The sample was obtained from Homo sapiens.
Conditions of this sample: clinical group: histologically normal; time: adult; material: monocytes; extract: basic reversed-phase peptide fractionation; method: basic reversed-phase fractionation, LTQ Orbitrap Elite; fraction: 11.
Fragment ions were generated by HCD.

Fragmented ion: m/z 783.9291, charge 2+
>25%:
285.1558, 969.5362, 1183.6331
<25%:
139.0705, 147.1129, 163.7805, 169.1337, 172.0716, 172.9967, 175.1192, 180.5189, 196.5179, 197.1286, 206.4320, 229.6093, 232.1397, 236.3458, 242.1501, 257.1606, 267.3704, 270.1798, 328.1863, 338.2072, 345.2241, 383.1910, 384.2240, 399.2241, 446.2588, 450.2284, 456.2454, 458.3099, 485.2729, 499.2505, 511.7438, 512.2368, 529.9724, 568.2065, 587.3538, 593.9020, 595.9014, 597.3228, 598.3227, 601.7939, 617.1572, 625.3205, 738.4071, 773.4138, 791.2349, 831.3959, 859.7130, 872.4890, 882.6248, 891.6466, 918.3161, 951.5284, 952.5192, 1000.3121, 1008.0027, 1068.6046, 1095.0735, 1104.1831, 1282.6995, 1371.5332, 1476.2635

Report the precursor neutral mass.
1565.844 Da, found by subtracting 1.00728 from the m/z and multiplying the difference by 2.

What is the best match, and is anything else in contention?
[+43.0058]-GAIVDVPVGEELLGR
Match confidence: 0.99

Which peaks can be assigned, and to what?
169.1337	internal VP-CO
172.0716	b2
175.1192	y1
197.1286	internal VP
232.1397	y2
257.1606	a3
285.1558	b3
328.1863	internal IVD
345.2241	y3
383.1910	internal PVGE
384.2240	b4
399.2241	internal AIVD
458.3099	y4
485.2729	y9++
499.2505	b5
512.2368	internal PVGEE
587.3538	y5
598.3227	b6
625.3205	internal PVGEEL
773.4138	y7
872.4890	y8
951.5284	y9-H2O
969.5362	y9
1068.6046	y10
1183.6331	y11
1282.6995	y12

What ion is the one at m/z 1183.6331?
m/z 1183.6331 is y11: the last 11 residues (DVPVGEELLGR), charge 1+.

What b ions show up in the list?
b2, b3, b4, b5 and b6.